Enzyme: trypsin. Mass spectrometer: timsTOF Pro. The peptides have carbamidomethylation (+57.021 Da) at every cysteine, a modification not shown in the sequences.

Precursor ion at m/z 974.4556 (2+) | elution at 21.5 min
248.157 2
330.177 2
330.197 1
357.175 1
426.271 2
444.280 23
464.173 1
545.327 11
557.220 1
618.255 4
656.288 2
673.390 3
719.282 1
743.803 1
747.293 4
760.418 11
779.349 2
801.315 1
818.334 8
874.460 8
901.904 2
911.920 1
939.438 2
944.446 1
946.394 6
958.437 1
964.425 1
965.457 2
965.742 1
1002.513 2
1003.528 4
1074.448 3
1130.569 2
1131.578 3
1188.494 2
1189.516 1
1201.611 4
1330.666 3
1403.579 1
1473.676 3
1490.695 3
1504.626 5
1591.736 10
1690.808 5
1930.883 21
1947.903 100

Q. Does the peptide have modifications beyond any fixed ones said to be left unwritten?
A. Negative.

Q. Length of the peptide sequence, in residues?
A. 18 amino acid residues.

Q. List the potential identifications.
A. {"AGEVTCEAQQNSQTPVTK": 0.99}

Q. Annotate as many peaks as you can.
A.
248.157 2 y2
330.177 2 ?
330.197 1 y3-NH3
357.175 1 b4
426.271 2 y4-H2O
444.280 23 y4
464.173 1 ?
545.327 11 y5
557.220 1 ?
618.255 4 b6
656.288 2 ?
673.390 3 y6
719.282 1 ?
743.803 1 ?
747.293 4 b7
760.418 11 y7
779.349 2 ?
801.315 1 ?
818.334 8 b8
874.460 8 y8
901.904 2 y16-NH3 2+
911.920 1 ?
939.438 2 ?
944.446 1 ?
946.394 6 b9
958.437 1 ?
964.425 1 ?
965.457 2 p-H2O 2+
965.742 1 ?
1002.513 2 y9
1003.528 4 ?
1074.448 3 b10
1130.569 2 y10
1131.578 3 y10 isotope
1188.494 2 b11
1189.516 1 ?
1201.611 4 y11
1330.666 3 y12
1403.579 1 b13
1473.676 3 y13-NH3
1490.695 3 y13
1504.626 5 b14
1591.736 10 y14
1690.808 5 y15
1930.883 21 ?
1947.903 100 p

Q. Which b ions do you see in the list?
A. b4, b6, b7, b8, b9, b10, b11, b13 and b14.